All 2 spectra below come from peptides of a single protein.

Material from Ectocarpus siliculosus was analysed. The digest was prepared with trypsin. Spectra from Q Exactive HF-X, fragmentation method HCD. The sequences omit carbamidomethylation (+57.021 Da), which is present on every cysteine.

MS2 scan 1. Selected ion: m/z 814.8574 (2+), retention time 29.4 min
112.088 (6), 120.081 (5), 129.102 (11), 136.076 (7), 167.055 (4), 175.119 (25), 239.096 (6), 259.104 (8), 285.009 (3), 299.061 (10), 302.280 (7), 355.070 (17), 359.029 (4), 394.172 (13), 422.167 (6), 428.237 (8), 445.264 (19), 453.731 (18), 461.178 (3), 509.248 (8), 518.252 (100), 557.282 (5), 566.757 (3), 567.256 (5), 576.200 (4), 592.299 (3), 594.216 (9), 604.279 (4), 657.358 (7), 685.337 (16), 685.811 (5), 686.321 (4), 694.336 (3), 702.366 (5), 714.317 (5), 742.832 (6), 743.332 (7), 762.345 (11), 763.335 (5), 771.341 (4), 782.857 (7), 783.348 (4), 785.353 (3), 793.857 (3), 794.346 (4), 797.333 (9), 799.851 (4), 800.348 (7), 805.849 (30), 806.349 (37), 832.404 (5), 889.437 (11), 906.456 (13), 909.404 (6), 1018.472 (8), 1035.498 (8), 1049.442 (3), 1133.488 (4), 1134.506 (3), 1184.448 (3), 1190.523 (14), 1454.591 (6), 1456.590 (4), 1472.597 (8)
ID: SGGGYGDEGFGAEGGRR
Est. probability: 99%
What each peak is:
ion	m/z
y1	175.119
y4	445.264
y7	702.366
y9	906.456
y9²⁺	453.731
y10	1035.498
y10²⁺	518.252
y12²⁺	604.279
y13²⁺	685.811
y14²⁺	714.317
y15²⁺	742.832
y16²⁺	771.341
b4	259.104
b5	422.167
b7	594.216
b13	1184.448
b16	1454.591
y4-NH3	428.237
y5-NH3	557.282
y7-NH3	685.337
y8-NH3	832.404
y10-NH3	1018.472
y10-H2O²⁺	509.248
y11-NH3	1133.488
y11-H2O²⁺	566.757
y11-NH3²⁺	567.256
y12-NH3	1190.523
b6-H2O	461.178
b7-H2O	576.200
a5	394.172
precursor-H2O²⁺	805.849
precursor-NH3²⁺	806.349
R-NH3 immonium	112.088
F immonium	120.081
Y immonium	136.076
y15²⁺+i	743.332

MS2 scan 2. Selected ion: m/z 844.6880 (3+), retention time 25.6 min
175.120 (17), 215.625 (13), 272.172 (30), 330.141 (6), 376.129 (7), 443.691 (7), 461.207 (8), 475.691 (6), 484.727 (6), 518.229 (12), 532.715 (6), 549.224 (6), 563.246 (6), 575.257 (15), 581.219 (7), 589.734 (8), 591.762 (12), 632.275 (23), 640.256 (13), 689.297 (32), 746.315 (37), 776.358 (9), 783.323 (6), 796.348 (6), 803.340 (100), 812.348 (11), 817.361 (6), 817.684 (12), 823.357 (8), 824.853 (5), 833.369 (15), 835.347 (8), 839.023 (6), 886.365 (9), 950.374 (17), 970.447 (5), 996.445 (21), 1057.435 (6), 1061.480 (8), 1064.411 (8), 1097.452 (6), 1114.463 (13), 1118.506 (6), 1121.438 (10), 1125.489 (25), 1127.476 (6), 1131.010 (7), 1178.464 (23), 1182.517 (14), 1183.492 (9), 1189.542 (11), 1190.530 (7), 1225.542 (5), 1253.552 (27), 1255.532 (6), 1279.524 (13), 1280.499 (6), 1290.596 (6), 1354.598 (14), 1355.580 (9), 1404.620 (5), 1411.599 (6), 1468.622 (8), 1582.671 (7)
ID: LTM(+15.99)REEGYEGATGGNM(+15.99)GGGGGGGNDR
Est. probability: 99%
What each peak is:
ion	m/z
y1	175.120
y4	461.207
y5	518.229
y6	575.257
y7	632.275
y8	689.297
y9	746.315
y10	803.340
y11	950.374
y11²⁺	475.691
y12	1064.411
y12²⁺	532.715
y13	1121.438
y14	1178.464
y14²⁺	589.734
y15	1279.524
y15²⁺	640.256
b6	776.358
b7	833.369
b8	996.445
b9	1125.489
b9²⁺	563.246
b10	1182.517
b10²⁺	591.762
b11	1253.552
b12	1354.598
b13	1411.599
b14	1468.622
b15	1582.671
y11-CH4SO²⁺	443.691
y13-CH4SO	1057.435
y14-CH4SO	1114.463
y14-NH3²⁺	581.219
b10-CH4SO	1118.506
b11-CH4SO	1189.542
b12-CH4SO	1290.596
b15-NH3²⁺	783.323
precursor-CH4SO³⁺	823.357
precursor-NH3³⁺	839.023
int TGGN	330.141
int GGNM(+15.99)	376.129

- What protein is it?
  30S ribosomal protein S1 (Esi_0038_0064, D8LLY2).

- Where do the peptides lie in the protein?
  LTMREEGYEGATGGNMGGGGGGGNDR (470-495), SGGGYGDEGFGAEGGRR (685-701).

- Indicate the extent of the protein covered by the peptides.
  43 of its 749 residues (6%).